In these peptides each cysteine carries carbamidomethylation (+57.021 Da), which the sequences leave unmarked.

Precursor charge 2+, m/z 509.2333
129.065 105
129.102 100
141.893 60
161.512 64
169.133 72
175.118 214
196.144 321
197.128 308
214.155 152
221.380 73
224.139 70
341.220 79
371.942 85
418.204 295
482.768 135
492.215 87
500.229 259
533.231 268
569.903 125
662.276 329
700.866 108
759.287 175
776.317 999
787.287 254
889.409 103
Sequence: QINEDNER 99%
Stretches of unproven order: N6-E7
Explained peaks:
- y1, 175.118
- a2, 214.155
- b2-H2O, 224.139
- y3, 418.204
- prec-H2O++, 500.229
- y4, 533.231
- y5, 662.276
- y6-NH3, 759.287
- y6, 776.317
- y7, 889.409

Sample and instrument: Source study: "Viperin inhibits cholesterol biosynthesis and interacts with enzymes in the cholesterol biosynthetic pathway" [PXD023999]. The biological source of the sample is Homo sapiens. Peptides were generated by digestion with trypsin. Spectra from Orbitrap Fusion, fragmentation method HCD.